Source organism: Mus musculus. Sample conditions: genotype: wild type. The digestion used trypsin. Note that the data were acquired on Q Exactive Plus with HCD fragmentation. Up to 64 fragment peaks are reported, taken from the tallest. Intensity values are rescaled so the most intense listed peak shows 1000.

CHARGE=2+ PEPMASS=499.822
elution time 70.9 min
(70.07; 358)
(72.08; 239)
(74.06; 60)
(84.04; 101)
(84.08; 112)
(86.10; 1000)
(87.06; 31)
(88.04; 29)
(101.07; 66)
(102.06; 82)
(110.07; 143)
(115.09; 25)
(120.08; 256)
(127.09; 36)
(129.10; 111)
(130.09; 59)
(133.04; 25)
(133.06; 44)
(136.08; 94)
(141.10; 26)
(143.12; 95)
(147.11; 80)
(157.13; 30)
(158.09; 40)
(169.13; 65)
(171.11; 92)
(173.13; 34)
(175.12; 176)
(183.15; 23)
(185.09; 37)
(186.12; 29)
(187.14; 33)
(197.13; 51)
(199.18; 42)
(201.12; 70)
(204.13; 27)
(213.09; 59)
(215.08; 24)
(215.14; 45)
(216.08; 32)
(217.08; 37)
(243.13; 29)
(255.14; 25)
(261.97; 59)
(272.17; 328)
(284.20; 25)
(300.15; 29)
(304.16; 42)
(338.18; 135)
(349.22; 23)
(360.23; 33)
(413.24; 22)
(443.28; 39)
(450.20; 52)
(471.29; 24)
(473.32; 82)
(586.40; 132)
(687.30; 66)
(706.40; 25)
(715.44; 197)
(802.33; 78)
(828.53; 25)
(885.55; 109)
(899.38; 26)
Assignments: 84.04 -> immonium E-H2O; 86.10 -> immonium L/I; 102.06 -> immonium E; 143.12 -> a2; 158.09 -> y1-NH3; 171.11 -> b2; 175.12 -> y1; 284.20 -> b3; 300.15 -> internal GIE; 349.22 -> y5-H2O 2+; 360.23 -> y2; 413.24 -> b4; 443.28 -> y7 2+; 473.32 -> y3; 586.40 -> y4; 715.44 -> y5; 828.53 -> y6; 885.55 -> y7
Leading candidate: IGIEIIK[Carbamidomethyl]R [very likely]
Share of listed intensity explained: 41%
Neutral mass: 997.629 Da
Order taken from the database: none